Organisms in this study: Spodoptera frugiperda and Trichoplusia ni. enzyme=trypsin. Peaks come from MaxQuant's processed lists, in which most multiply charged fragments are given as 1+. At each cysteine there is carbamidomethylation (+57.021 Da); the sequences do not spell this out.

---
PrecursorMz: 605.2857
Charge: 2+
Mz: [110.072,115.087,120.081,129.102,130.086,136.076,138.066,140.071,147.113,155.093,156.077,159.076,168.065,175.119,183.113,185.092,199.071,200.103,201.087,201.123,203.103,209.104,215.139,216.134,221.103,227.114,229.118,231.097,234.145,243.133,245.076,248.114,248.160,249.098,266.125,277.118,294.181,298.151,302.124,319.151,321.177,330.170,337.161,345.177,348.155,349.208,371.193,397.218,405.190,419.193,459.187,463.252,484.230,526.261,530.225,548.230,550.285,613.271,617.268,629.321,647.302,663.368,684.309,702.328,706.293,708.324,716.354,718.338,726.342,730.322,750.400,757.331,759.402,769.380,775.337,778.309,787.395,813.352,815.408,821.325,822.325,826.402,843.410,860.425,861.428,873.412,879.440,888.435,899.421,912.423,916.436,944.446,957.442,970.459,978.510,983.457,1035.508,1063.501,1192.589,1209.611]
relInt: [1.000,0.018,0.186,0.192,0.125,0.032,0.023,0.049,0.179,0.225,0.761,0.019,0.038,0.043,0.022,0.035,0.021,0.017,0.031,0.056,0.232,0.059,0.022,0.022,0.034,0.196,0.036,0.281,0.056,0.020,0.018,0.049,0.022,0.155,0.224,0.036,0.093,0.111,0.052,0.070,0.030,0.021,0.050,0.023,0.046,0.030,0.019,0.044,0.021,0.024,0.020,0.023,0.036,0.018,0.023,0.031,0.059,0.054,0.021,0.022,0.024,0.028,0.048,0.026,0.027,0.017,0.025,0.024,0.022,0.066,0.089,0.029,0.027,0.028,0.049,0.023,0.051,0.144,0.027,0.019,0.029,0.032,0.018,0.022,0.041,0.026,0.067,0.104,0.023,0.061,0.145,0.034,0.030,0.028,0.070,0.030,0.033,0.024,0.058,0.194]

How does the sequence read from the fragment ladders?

The neutral mass is 1208.557 Da for the 2+ precursor at m/z 605.2857.

y ions read from the C-terminal end; the starting point is water plus a proton (19.018):
y1 156.077: +137.059 = H
y2 227.114: +71.037 = A
y3 298.151: +71.037 = A
y4 397.218: +99.067 = V
y5 526.261: +129.043 = E
y7 726.342: +200.081 = a gap that fits A + E (order open)
y8 873.412: +147.070 = F
y9 944.446: +71.034 = A
From the last y ion up to MH+: 265.12 = a gap that fits H + Q (order open)

Take a proton (1.007) as the start and read the b series from the N-terminus:
b2 266.125: +265.118 = a gap that fits H + Q (order open)
b3 337.161: +71.036 = A
b4 484.230: +147.069 = F
b5 613.271: +129.041 = E
b6 684.309: +71.038 = A
b7 813.352: +129.043 = E
b8 912.423: +99.071 = V
b9 983.457: +71.034 = A
From the final b ion to the full peptide (MH+, water subtracted): 208.10 = a gap that fits A + H (order open)

Reading, N- to C-terminus: [265.118 Da]AFEAEVAAH (unresolved stretches are given as masses).

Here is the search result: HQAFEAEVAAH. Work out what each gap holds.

HQ weighs 265.117, for the gap of 265.118.
Whole peptide: calculated 1208.557 Da, measured 1208.557.

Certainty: secure
Fragment matches:
imm(H): 110.072
y1+: 156.077
b2+: 266.125
y2+: 227.114
imm(F): 120.081
b2-NH3+: 249.098
b7+: 813.352
y3+: 298.151
b3-H2O+: 319.151
b8+: 912.423
y2-H2O+: 209.104
internal EV-CO: 201.123
b5+: 613.271
b3+: 337.161
b2-H2O+: 248.114
b6+: 684.309
internal AFE: 348.155
y4+: 397.218
b4+: 484.230
internal EV: 229.118
internal FE: 277.118
y9+: 944.446
internal EA: 201.087
b9+: 983.457
y8+: 873.412
internal AFEA: 419.193
y1-H2O+: 138.066
y7+: 726.342
internal AEVA: 371.193
y5+: 526.261
y7-H2O+: 708.324
internal QA: 200.103